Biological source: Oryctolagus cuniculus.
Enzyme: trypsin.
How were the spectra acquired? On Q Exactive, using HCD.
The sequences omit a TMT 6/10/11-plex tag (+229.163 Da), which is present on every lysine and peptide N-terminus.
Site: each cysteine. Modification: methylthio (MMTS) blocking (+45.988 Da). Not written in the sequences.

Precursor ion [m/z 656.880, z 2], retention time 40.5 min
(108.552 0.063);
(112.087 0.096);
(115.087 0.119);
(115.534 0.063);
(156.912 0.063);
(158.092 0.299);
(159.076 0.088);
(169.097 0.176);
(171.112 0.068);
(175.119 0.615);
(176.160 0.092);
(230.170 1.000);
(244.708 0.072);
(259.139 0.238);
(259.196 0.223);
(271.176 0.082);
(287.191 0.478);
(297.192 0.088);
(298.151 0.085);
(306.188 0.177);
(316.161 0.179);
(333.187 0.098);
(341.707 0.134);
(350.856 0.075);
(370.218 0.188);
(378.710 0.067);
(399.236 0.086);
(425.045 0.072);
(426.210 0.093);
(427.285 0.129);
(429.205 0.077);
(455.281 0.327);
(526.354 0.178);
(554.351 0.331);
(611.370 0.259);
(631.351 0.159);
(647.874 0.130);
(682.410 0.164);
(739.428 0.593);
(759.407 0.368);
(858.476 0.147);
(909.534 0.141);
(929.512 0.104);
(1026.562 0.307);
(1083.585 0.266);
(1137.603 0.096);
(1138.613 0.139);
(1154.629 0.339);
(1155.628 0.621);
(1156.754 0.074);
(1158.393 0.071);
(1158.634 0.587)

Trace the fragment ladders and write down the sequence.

For the precursor at m/z 656.880 in charge state 2+, the neutral mass is 1311.745 Da.

From the C-terminus, the y series, with water plus one proton (19.018) as its origin:
y1 175.119: +156.101 = R
y3 333.187: +158.068 = tentatively A + S, or G + T, order unknown
y(n) 631.351: +298.164 = unidentified residues
y(n) 759.407: +128.056 = tentatively Q, or A + G, order unknown
y(n) 858.476: +99.069 = V
y(n) 929.512: +71.036 = A
y(n) 1026.562: +97.050 = P
From the last y ion up to MH+: 286.19 = G with the terminal +229.16

From a start of one proton (1.007), the b ions read from the N-terminal end:
b1 287.191: +286.184 = G with the terminal +229.16
b3 455.281: +168.090 = tentatively A + P, order unknown
b4 554.351: +99.070 = V
b5 611.370: +57.019 = G
b6 682.410: +71.040 = A
b7 739.428: +57.018 = G
b9 909.534: +170.106 = tentatively A + V, or G + L/I, order unknown

Across the two ladders, b 909.534 to the complement of y 333.187: 71.04 = A

These singly charged ions give only part of the sequence: GPAVGAG<170.106>A<158.068>R.

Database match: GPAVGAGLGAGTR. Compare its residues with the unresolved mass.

Gap 170.106 -> LG (170.106)
Gap 158.068 -> GT (158.069)
Calculated mass 1311.746 Da; observed 1311.745 Da.

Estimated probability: 99%
Peak identities:
m/z 175.119: y1+
m/z 333.187: y3+
m/z 631.351: y7+
m/z 759.407: y9+
m/z 858.476: y10+
m/z 929.512: y11+
m/z 1026.562: y12+
m/z 287.191: b1+
m/z 455.281: b3+
m/z 554.351: b4+
m/z 611.370: b5+
m/z 682.410: b6+
m/z 739.428: b7+
m/z 909.534: b9+
m/z 158.092: y1-NH3+
m/z 259.139: y2-NH3+
m/z 316.161: y3-NH3+
m/z 259.196: a1+
m/z 427.285: a3+
m/z 526.354: a4+
m/z 647.874: parent-H2O++
m/z 159.076: int GT
m/z 169.097: int PA
m/z 171.112: int AV
m/z 112.087: imm. R-NH3
m/z 230.170: tag ion